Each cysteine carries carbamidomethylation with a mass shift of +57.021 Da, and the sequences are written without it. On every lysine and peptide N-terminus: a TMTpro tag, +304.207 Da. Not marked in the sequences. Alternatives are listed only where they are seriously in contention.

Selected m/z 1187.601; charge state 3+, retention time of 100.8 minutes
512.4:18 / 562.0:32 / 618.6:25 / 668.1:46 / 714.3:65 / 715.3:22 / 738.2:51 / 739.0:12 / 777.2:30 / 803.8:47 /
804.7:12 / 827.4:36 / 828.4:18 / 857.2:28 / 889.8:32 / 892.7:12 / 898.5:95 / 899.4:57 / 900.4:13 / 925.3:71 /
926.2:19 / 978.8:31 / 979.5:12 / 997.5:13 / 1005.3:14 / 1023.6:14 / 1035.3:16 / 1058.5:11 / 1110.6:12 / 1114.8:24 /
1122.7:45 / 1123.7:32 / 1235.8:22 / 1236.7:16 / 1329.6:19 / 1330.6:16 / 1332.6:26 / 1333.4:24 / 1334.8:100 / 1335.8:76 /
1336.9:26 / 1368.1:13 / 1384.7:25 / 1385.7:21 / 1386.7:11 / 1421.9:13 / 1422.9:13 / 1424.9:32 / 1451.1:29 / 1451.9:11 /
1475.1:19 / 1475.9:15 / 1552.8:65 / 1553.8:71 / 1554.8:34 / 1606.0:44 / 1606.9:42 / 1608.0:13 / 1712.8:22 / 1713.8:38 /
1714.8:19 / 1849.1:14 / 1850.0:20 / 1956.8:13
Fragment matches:
* 512.4 = b6(2+)
* 562.0 = b7(2+)
* 618.6 = b8(2+)
* 668.1 = b9(2+)
* 714.3 = y5
* 715.3 = y5 iso1
* 777.2 = y14(2+)
* 827.4 = y6
* 828.4 = y6 iso1
* 857.2 = y15(2+)
* 889.8 = b14(2+)
* 892.7 = y16(2+)
* 898.5 = y7
* 899.4 = y7 iso1
* 925.3 = b15(2+)
* 978.8 = y18(2+)
* 979.5 = y8-18
* 997.5 = y8
* 1005.3 = b16(2+)
* 1023.6 = b6
* 1035.3 = y19(2+)
* 1110.6 = y9
* 1122.7 = b7
* 1123.7 = b7 iso1
* 1235.8 = b8
* 1236.7 = b8 iso1
* 1332.6 = b23(2+)
* 1334.8 = b9
* 1335.8 = b9 iso1
* 1368.1 = b24(2+)
* 1384.7 = y12
* 1385.7 = y12 iso1
* 1421.9 = b10
* 1422.9 = b10 iso1
* 1475.1 = b26(2+)
* 1552.8 = y14
* 1553.8 = y14 iso1
* 1606.0 = b12
* 1606.9 = b12 iso1
* 1712.8 = y15
* 1849.1 = b15
* 1850.0 = b15 iso1
Best hit: LYQSNLVLVSAIN(deam)GACPAGGCLVALTCDYR
Confidence: 85%
Not ruled out: none
Chemical formula: C148[13C]7H251N39[15N]2O48S3
Theoretical neutral mass: 3559.7798 Da
Bond coverage: 17 of 29
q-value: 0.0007
Protein match: Enoyl-CoA delta isomerase 1, mitochondrial (ECI1, P42126)
Residues: 135-164
Order taken from the database: L1-L6, N13-G14, P17-A18, G19-C21, C27-R30

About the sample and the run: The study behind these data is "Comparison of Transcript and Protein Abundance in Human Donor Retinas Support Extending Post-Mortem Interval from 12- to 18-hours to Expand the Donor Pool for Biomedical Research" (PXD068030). Organism of origin: Homo sapiens. The sample: material: retina (macular punch inferior to fovea); mixed in multiplex: post-mortem interval 12 h and 18 h, 7 donors; fraction: high pH fraction 30% acetonitrile. Digestion enzyme: trypsin. Peptides were fragmented with CID and the spectra were recorded on Orbitrap Eclipse. The fragment scans are low resolution (about ±0.5 m/z).